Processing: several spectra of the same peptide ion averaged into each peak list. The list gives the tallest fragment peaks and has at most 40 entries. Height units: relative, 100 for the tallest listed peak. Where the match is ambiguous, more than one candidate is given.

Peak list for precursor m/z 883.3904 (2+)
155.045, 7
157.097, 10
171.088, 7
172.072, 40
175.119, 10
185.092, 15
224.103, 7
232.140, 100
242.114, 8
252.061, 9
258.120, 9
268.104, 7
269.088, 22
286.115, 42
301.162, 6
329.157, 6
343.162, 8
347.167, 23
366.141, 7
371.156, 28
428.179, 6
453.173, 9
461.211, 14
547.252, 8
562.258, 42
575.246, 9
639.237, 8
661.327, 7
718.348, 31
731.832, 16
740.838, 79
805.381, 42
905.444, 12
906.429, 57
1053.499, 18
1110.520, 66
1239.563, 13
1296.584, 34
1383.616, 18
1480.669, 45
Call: NGNPSGEGFTSGVTNN[+0.9840]GR - confident
Modified residues: deamidation on N16 | Calculated monoisotopic mass: 1764.7663 Da | Explained intensity: 95% | Bond coverage: 16 of 17 | Source protein: Outer membrane porin C (ompC, P06996) | Protein positions: 174-191 | Protein's organism: Escherichia coli
Assignments:
ion	m/z
y1	175.119
y2	232.140
y3	347.167
y4	461.211
y5	562.258
y6	661.327
y7	718.348
y8	805.381
y9	906.429
y10	1053.499
y11	1110.520
y12	1239.563
y13	1296.584
y14	1383.616
y15	1480.669
y15++	740.838
b2	172.072
b3	286.115
y3-H2O	329.157
y11-NH3++	547.252
y15-H2O++	731.832
b2-NH3	155.045
b3-H2O	268.104
b3-NH3	269.088
b4-NH3	366.141
b5-NH3	453.173
b7-NH3	639.237
a3	258.120
internal GV	157.097
internal PS	185.092
internal PSG-H2O	224.103
internal PSG	242.114
internal PSGE	371.156
internal PSGEG	428.179
internal PSGEGF	575.246

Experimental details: Material from Escherichia coli was analysed. Method used for fragmentation: HCD.